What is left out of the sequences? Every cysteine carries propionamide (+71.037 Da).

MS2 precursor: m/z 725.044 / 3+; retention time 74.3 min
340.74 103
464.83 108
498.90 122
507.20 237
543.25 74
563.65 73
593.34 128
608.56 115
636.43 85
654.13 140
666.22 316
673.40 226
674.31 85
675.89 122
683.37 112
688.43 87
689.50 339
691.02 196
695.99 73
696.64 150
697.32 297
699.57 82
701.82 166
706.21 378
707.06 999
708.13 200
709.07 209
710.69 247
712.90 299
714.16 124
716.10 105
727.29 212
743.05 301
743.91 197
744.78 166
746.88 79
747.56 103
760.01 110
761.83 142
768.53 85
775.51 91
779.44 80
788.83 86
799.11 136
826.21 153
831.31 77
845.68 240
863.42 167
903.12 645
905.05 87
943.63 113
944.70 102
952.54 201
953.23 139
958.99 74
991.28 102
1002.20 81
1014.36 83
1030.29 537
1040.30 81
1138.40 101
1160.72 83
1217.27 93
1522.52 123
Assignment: IGVVDMQTVATQSEPAEAAKK
Chance of being right: 0.99
Next best: none
Chemical formula: C92H157N25O33S
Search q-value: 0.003
Protein match: OmpH family outer membrane protein (Defa_19270, A0ABQ0E9G0)
Ions assigned: 498.90 -> b10-18^2; 666.22 -> b13^2; 697.32 -> y7-17; 707.06 -> y14-18^2; 716.10 -> y14^2; 845.68 -> y16^2; 903.12 -> y17^2; 943.63 -> b9 or y18-18^2; 952.54 -> y18^2; 1002.20 -> y19^2; 1014.36 -> b20^2 or b10; 1030.29 -> y20^2

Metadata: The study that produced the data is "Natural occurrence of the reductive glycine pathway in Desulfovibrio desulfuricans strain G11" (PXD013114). This one is from Desulfovibrio falkowii. Tests whether Desulfovibrio desulfuricans strain G11 fixes CO2 through the reductive glycine pathway. Label-free proteomes of cells grown autotrophically (H2/CO2/sulphate) were compared with cells grown heterotrophically with added acetate (acetate/H2/CO2/sulphate), in biological replicates; only two heterotrophic runs are in this set. Recorded for this sample: strain: G11 (DSM 7057); material: cells; medium: heterotrophic (acetate/H2/CO2/sulphate); time: late exponential phase. Cleavage enzyme: trypsin. Acquisition: CID on LTQ Orbitrap. Fragment tolerance: 0.5 m/z.